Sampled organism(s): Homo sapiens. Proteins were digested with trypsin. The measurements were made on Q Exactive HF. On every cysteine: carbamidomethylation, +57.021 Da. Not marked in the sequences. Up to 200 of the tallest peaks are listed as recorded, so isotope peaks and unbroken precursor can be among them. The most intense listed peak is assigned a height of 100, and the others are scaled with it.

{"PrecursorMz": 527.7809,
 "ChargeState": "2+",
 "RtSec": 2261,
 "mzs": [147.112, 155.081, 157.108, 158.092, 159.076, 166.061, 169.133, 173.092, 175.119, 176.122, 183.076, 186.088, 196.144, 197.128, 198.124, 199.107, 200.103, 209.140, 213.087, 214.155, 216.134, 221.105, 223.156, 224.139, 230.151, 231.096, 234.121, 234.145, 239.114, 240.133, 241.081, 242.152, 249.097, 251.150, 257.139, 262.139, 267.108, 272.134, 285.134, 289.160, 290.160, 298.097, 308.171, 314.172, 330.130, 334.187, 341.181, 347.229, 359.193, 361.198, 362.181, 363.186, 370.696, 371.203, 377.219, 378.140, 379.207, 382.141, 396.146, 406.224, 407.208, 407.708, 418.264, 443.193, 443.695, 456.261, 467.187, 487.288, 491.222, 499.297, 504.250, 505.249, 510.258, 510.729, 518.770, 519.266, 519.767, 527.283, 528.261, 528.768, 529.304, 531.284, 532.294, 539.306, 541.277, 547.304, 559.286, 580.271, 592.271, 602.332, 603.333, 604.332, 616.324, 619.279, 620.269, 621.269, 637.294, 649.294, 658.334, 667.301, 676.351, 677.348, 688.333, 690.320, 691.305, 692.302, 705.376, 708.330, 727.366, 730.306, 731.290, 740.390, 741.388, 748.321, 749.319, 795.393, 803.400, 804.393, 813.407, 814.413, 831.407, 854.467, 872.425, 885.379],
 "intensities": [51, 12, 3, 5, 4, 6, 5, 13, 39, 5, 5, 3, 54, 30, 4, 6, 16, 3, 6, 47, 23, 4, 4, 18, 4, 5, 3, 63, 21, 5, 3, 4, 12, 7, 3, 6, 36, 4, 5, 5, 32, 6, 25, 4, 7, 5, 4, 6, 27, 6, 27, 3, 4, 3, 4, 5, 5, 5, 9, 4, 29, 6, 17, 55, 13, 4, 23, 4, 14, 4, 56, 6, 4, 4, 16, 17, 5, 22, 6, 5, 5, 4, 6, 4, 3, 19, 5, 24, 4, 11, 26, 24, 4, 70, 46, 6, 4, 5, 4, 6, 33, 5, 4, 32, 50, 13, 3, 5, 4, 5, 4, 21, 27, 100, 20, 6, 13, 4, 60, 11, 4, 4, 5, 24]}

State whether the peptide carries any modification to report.
No.

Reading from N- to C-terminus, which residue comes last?
Lysine, symbol K.

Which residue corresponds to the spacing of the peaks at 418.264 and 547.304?
Subtraction gives 129.040, which matches the residue mass of glutamate (E) (129.043).

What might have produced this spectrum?
* QIHEEALSK (prob. 99%)

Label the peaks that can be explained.
mz,ion
147.112,y(1)
214.155,a(2)
216.134,y(2)-H2O
223.156,int. IH-CO
224.139,b(2)-H2O
234.145,y(2)
239.114,int. HE-CO
242.152,b(2)
249.097,int. HE-H2O
251.150,int. IH
267.108,int. HE
314.172,int. EAL
330.130,int. EEA
347.229,y(3)
361.198,b(3)-H2O
362.181,b(3)-NH3
363.186,b(3)-NH3 isotope
379.207,b(3)
407.208,y(7) 2+
407.708,y(7) 2+ isotope
418.264,y(4)
467.187,int. HEEA
491.222,b(4)-NH3
518.770,precursor-H2O 2+
519.266,precursor-NH3 2+
519.767,precursor-NH3 2+ isotope
547.304,y(5)
619.279,b(5)-H2O
620.269,b(5)-NH3
621.269,b(5)-NH3 isotope
637.294,b(5)
658.334,y(6)-H2O
676.351,y(6)
677.348,y(6) isotope
690.320,b(6)-H2O
691.305,b(6)-NH3
708.330,b(6)
795.393,y(7)-H2O
803.400,b(7)-H2O
804.393,b(7)-NH3
813.407,y(7)
814.413,y(7) isotope

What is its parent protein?
Presequence protease, mitochondrial (PITRM1, Q5JRX3), residues 279 to 287.